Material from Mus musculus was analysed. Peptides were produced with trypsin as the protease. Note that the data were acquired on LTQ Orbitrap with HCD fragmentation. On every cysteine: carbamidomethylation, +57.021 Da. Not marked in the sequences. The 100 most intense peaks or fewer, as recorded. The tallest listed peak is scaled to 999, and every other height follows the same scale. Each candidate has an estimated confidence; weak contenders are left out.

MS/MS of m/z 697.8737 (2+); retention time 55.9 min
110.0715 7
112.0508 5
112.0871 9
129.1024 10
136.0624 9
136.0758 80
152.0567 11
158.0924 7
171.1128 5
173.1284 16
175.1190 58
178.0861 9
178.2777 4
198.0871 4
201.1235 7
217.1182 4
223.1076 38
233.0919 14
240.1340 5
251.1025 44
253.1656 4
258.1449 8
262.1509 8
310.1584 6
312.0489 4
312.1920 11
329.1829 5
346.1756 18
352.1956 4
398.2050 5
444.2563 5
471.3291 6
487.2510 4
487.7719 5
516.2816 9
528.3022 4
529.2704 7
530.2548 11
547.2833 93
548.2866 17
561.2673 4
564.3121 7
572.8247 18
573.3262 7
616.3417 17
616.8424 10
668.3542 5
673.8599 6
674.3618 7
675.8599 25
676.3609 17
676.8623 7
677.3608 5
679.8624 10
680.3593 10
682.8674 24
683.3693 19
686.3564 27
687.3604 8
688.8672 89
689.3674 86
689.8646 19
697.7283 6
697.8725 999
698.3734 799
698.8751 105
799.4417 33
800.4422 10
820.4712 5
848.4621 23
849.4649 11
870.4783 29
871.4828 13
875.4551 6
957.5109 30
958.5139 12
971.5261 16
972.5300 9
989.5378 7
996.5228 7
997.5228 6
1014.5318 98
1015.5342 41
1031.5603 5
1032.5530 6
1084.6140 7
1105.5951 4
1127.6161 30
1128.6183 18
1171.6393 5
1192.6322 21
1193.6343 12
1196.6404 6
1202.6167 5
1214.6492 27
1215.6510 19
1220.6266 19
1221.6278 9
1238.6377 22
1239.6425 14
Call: YSLGSALRPSTSR
Confidence: 0.99
Formula: C59H99N19O20
Calculated monoisotopic mass: 1393.7314 Da
Share of listed intensity explained: 90%
Backbone bonds with an ion: 10 of 12
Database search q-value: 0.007
Source protein: Vimentin (Vim, P20152)
Position in protein: 38-50
Taxon: Mus musculus
Measured neutral mass: 1393.733 Da
Specificity: one end was not made by the enzyme
Fragment ions: 697.8725 -> prec^2 | 698.3734 -> prec^2 M+1 | 698.8751 -> prec^2 M+2 | 1014.5318 -> b10-18 | 547.2833 -> y5 | 688.8672 -> prec-18^2 | 689.3674 -> prec-18^2 M+1 | 136.0758 -> Imm-Y | 175.1190 -> y1 | 251.1025 -> b2 | 1015.5342 -> b10-18 M+1 | 223.1076 -> a2 | 799.4417 -> y7-17 | 957.5109 -> y9-17 | 1127.6161 -> y11-17 | 870.4783 -> y8-17 | 686.3564 -> y6-17 | 1214.6492 -> y12-17 | 848.4621 -> b8 | 1192.6322 -> a12 | 689.8646 -> prec-18^2 M+2 | 1220.6266 -> b12 | 1215.6510 -> y12-17 M+1 | 1128.6183 -> y11-17 M+1 | 346.1756 -> b3-18 | 572.8247 -> y11^2 | 616.3417 -> y12^2 | 548.2866 -> y5 M+1 | 173.1284 -> internal SL-28 | 233.0919 -> b2-18 | 871.4828 -> y8-17 M+1 | 1193.6343 -> a12 M+1 | 958.5139 -> y9-17 M+1 | 530.2548 -> y5-17 | 849.4649 -> b8 M+1 | 800.4422 -> y7-17 M+1 | 616.8424 -> y12^2 M+1 | 112.0871 -> Imm-R-17 | 1221.6278 -> b12 M+1 | 516.2816 -> y10^2 | 258.1449 -> internal SLG | 262.1509 -> y2 | 687.3604 -> y6-17 M+1 | 201.1235 -> internal SL | 573.3262 -> y11^2 M+1 | 158.0924 -> y1-17 | 529.2704 -> y5-18 | 564.3121 -> y11-17^2 | 1032.5530 -> b10 | 1202.6167 -> b12-18 | 171.1128 -> internal LG | 329.1829 -> internal LGSA | 820.4712 -> a8 | 1031.5603 -> y10 | 444.2563 -> y8^2 | 487.7719 -> y9^2 | 240.1340 -> internal SLG-18 | 352.1956 -> y6^2 | 561.2673 -> b6-18